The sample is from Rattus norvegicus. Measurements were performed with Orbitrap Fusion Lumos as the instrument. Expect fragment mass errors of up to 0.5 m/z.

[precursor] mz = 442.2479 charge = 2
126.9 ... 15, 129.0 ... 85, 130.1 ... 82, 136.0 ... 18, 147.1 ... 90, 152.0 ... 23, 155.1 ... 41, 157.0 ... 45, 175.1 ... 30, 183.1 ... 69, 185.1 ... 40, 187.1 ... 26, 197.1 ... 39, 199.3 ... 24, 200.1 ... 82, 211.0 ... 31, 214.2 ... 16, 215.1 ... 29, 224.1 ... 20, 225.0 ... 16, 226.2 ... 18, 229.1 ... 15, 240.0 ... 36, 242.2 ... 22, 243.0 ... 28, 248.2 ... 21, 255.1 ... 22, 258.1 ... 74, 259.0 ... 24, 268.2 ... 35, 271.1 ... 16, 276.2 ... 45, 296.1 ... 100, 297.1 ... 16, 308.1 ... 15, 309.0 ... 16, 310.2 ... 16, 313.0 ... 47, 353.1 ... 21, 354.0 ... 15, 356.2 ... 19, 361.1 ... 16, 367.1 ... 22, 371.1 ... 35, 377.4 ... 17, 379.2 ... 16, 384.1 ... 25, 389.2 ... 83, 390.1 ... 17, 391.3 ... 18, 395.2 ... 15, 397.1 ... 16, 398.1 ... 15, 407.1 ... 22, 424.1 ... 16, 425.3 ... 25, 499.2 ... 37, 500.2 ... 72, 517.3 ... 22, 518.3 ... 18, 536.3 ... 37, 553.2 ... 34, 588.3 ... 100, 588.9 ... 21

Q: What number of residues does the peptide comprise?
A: It has 8 residues.

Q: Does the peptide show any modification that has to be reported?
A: Yes (ammonia loss on the N-terminus).

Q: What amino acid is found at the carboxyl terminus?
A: Lysine, K.

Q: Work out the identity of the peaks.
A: 588.3 is y5+ | 296.1 is b3+ | 147.1 is y1+ | 129.0 is y1-H2O+ | 389.2 is y3+ | 183.1 is b2+ | 276.2 is y2+ | 155.1 is a2+ | 268.2 is a3+ | 367.1 is b4+ | 517.3 is y4+ | 390.1 is y3+ 13C

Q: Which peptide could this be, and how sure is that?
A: [Ammonia-loss]-QALAQLEK (prob. 99%)